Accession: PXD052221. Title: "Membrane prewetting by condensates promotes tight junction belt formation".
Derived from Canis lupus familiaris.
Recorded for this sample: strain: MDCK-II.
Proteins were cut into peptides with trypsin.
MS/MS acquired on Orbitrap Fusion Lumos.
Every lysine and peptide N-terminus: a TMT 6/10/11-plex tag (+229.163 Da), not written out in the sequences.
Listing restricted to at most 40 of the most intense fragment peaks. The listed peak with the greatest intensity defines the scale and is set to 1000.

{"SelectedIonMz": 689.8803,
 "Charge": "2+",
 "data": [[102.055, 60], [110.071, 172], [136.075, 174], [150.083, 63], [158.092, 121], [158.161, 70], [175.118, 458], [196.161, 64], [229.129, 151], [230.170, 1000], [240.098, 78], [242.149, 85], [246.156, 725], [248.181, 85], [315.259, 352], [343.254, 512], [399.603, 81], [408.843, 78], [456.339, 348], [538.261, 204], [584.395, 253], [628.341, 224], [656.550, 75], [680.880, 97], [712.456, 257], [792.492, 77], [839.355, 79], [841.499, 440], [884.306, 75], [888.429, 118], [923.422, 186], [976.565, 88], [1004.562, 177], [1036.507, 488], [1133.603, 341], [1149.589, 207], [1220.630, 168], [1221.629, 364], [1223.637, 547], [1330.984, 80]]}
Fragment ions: E immonium 102.055; Y immonium 136.075; y_1-NH3 158.092; y_1 175.118; y_2-NH3 229.129; tag ion 230.170; int(IQ) 242.149; y_2 246.156; a_1 315.259; b_1 343.254; b_2 456.339; y_4 538.261; b_3 584.395; precursor-H2O^2+ 680.880; b_4 712.456; b_5 841.499; y_7 923.422; a_6 976.565; b_6 1004.562; y_8 1036.507; b_7 1133.603
Suggested sequence: IIQQEYEAR
Match confidence: very strong, 99%
Chemical formula: C58[13C]4H100N15[15N]O19; Theoretical neutral mass: 1377.7455 Da; Precursor mass error: +0.4 ppm; Share of listed intensity explained: 71%; Bonds covered: 8 of 8; Measured neutral mass: 1377.746 Da; Residues the ladder does not order: none